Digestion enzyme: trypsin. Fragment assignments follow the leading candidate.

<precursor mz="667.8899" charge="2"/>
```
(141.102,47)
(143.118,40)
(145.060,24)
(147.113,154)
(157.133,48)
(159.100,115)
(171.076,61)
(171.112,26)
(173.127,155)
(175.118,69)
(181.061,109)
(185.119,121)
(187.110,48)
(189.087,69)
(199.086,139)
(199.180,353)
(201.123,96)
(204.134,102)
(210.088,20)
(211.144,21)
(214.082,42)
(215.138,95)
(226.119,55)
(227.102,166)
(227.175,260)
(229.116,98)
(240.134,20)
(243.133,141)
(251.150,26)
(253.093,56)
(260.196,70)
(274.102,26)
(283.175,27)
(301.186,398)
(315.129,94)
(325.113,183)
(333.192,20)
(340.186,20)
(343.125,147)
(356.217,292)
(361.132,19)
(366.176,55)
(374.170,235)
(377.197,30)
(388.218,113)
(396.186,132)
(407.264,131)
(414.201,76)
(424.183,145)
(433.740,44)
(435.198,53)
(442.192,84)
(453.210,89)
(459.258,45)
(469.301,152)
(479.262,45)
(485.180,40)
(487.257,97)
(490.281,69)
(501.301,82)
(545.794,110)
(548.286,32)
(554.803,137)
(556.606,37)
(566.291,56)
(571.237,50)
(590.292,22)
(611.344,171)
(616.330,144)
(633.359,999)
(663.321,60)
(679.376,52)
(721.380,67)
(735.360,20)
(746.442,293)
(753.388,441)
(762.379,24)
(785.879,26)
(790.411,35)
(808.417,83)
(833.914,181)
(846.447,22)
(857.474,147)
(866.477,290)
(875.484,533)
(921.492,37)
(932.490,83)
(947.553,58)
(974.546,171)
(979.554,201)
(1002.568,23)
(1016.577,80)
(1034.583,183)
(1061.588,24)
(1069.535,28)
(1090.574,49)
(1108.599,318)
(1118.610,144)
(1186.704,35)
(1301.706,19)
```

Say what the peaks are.
147.113 y1 | 204.134 y2 | 301.186 y3 | 388.218 y4 | 501.301 y5 | 616.330 y6 | 753.388 y7 | 377.197 y7++ | 866.477 y8 | 433.740 y8++ | 979.554 y9 | 490.281 y9++ | 1108.599 y10 | 554.803 y10++ | 611.344 y11++ | 227.175 b2 | 356.217 b3 | 469.301 b4 | 947.553 b8 | 1034.583 b9 | 187.110 y2-NH3 | 283.175 y3-H2O | 545.794 y10-H2O++ | 1016.577 b9-H2O | 199.180 a2 | 366.176 internal LHD | 453.210 internal HDLS | 479.262 internal LLHD

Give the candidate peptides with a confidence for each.
LLELLHDLSPGK (almost certain, 99%)